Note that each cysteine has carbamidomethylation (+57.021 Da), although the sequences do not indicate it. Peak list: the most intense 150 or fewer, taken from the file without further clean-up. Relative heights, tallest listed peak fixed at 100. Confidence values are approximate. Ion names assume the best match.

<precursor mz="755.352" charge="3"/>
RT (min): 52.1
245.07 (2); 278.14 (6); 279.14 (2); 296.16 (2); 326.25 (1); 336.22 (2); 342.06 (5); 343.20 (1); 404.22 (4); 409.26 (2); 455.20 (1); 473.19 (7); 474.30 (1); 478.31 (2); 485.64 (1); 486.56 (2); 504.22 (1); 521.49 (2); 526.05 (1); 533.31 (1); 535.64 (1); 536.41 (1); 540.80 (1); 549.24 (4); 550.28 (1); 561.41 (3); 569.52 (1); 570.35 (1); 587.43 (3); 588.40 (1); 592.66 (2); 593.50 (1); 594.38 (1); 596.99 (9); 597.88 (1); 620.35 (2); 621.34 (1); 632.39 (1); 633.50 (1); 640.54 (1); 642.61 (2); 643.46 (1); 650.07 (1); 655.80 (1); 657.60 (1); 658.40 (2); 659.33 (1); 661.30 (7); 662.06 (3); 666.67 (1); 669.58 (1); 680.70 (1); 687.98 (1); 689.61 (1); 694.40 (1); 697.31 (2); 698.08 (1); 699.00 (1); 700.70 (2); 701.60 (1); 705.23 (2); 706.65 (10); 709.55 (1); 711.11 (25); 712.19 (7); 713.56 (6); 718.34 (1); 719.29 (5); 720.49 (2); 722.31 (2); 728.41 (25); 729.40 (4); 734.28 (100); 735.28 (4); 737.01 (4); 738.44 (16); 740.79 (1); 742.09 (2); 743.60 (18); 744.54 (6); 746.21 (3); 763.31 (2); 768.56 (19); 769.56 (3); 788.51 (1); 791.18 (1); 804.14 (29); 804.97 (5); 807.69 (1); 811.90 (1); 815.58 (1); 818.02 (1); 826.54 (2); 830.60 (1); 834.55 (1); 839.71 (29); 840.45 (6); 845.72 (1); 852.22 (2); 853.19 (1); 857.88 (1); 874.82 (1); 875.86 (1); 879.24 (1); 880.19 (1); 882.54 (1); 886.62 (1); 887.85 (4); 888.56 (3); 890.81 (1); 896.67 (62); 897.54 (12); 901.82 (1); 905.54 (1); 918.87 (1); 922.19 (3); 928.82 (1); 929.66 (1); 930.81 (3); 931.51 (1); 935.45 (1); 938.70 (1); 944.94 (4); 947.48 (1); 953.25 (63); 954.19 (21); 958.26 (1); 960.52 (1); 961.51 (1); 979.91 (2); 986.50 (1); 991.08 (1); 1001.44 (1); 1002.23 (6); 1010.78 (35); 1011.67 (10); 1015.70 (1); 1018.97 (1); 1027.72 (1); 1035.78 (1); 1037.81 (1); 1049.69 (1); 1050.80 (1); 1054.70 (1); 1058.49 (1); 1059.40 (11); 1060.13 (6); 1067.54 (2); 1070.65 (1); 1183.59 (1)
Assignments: y4+ at 404.22, y10++ at 561.41, y11++ at 596.99, y12++ at 661.30, y13++ at 711.11, y14++ at 768.56, y15++ at 804.14, y16++ at 839.71, y17++ at 896.67, y18++ at 953.25, y19++ at 1010.78, y20++ at 1059.40, y20+++ at 706.65, b4+ at 473.19, b5+ at 587.43, b6+ at 658.40, b3-H2O+ at 342.06, b4+ isotope at 474.30, b5+ isotope at 588.40
Peptide: M[Oxidation]PDLNAADVEAAMRMVEGTAR
Assignment confidence: confident, 99%
Monoisotopic mass: 2263.0395 Da
Share of listed intensity explained: 43%
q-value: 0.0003
Organism: Bacillus subtilis
Precursor neutral mass: 2263.034 Da
Residues whose order the peaks leave open: A12-E17, G18-R21

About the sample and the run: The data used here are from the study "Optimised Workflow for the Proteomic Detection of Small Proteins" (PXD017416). The sample was obtained from Bacillus subtilis subsp. subtilis str. 168. The sample: strain: 168 trp+; material: cells (intracellular proteins); extract: Lys-C digest; method: LTQ Orbitrap Elite, CID. Acquired with CID fragmentation. Fragment masses are of low resolution, good to about 0.5 m/z.